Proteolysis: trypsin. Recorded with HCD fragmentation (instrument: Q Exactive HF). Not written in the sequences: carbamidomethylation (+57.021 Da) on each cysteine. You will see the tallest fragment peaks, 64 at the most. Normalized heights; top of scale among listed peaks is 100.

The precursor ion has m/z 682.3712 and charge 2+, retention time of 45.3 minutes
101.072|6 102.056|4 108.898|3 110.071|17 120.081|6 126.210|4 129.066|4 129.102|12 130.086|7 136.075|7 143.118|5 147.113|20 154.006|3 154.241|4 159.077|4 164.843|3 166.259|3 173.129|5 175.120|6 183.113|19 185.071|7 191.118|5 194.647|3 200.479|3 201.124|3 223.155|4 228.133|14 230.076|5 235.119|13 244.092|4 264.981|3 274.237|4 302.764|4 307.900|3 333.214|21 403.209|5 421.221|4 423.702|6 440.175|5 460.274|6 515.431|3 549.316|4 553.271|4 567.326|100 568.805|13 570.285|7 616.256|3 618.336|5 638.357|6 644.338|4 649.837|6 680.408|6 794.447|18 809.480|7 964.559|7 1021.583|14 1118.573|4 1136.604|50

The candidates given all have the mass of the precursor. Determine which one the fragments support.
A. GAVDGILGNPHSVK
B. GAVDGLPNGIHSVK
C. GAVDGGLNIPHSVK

GAVDGGLNIPHSVK, labeled C. Tally of matched b and y ions: 11 for A, 10 for B and 14 for C.

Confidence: 99%
Peak identities:
mz,ion
101.07,a2
110.07,H immonium
129.07,b2
129.10,y1-H2O
130.09,y1-NH3
147.11,y1
228.13,b3
230.08,internal DGG
235.12,internal PH
333.21,y3
421.22,internal PHSV
549.32,y5-H2O
567.33,y5
568.81,y11++
570.29,b7
618.34,y12++
680.41,y6
794.45,y7
964.56,y9
1021.58,y10
1118.57,b12
1136.60,y11